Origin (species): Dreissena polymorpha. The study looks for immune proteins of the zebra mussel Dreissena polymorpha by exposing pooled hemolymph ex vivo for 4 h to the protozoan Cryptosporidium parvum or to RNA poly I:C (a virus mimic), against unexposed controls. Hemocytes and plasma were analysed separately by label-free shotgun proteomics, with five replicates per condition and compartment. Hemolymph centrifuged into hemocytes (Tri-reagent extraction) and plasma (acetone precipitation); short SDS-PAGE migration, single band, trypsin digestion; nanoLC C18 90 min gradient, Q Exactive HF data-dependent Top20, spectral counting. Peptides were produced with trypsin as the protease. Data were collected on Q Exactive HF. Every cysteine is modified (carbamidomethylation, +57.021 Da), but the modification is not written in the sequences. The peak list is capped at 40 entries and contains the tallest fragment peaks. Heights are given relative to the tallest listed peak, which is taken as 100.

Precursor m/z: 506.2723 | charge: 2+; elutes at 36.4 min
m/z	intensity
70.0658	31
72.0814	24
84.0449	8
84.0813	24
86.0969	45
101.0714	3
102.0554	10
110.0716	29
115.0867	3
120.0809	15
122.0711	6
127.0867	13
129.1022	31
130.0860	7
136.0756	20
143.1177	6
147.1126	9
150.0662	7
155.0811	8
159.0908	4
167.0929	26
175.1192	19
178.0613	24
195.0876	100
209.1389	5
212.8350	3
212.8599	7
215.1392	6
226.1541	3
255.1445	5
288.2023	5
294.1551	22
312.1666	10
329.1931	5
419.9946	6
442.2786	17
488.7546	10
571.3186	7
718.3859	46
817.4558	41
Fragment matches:
175.1192 y1
329.1931 y3
442.2786 y4
571.3186 y5
718.3859 y6
817.4558 y7
195.0876 b2
294.1551 b3
255.1445 y2-NH3
312.1666 y3-NH3
167.0929 a2
127.0867 int(GP-CO)
155.0811 int(GP)
70.0658 immonium P
72.0814 immonium V
84.0449 immonium E-H2O
86.0969 immonium L/I
102.0554 immonium E
110.0716 immonium H
120.0809 immonium F
Ranking:
1. GHVFEIGPR: very high, 99%
Mods: none
Chemical formula: C46H70N14O12
Theoretical neutral mass: 1010.5298 Da
Mass error: +0.3 ppm
Explained intensity: 72%
Backbone bonds with an ion: 6 of 8
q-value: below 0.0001
Protein's organism: Dreissena polymorpha